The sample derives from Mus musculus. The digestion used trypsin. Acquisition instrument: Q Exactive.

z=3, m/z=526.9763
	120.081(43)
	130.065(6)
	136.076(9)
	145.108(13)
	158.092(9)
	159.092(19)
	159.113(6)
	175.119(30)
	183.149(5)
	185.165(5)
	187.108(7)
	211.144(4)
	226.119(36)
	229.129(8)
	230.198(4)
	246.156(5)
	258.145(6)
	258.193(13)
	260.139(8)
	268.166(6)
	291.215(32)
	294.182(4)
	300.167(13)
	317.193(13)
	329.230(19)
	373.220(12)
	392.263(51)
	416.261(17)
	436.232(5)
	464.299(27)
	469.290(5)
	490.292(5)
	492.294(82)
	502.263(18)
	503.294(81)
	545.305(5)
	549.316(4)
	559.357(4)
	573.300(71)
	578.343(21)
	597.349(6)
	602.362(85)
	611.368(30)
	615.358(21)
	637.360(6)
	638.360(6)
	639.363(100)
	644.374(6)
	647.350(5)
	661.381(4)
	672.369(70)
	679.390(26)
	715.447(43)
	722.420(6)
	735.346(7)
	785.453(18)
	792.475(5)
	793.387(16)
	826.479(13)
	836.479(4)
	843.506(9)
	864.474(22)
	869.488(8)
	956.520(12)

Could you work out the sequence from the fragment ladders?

The 3+ precursor at m/z 526.9763 corresponds to a neutral mass of 1577.907 Da.

Series: y; read from: C-terminus; start: water plus a proton (19.018):
y1 175.119: +156.101 = R
y2 246.156: +71.037 = A
y3 317.193: +71.037 = A
y4 416.261: +99.068 = V
y5 503.294: +87.033 = S
y6 602.362: +99.068 = V
y7 715.447: +113.085 = L/I
y8 843.506: +128.059 = Q
Intact peptide (MH+) less the final y ion: 735.41 = a gap (residues unknown)

For the b series, read from the N-terminus and start from a proton (1.007):
b1 258.193: +257.186 = L/I with the terminal +144.10
b2 329.230: +71.037 = A
b3 492.294: +163.064 = Y
b4 639.363: +147.069 = F
b6 864.474: +225.111 = maybe P + Q; order not shown

Joining the ladders at b 639.363 and y 843.506: 97.05 = P

[iTRAQ4plex]-IAYFPQIVSVAAR, calculated mass 1577.905 Da, is the peptide that was matched. Caveat: nothing in these steps tells L from I.

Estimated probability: 99%
Assigned peaks: 120.081 = Imm-F, 136.076 = Imm-Y, 145.108 = tag ion, 158.092 = y1-NH3, 159.113 = VS-CO internal, 175.119 = y1, 187.108 = VS internal, 226.119 = PQ internal, 229.129 = y2-NH3, 230.198 = a1, 246.156 = y2, 258.145 = SVA internal, 258.193 = b1, 300.167 = y3-NH3, 317.193 = y3, 329.230 = b2, 416.261 = y4, 464.299 = a3, 492.294 = b3, 503.294 = y5, 602.362 = y6, 611.368 = a4, 639.363 = b4, 715.447 = y7, 826.479 = y8-NH3, 836.479 = a6, 843.506 = y8, 864.474 = b6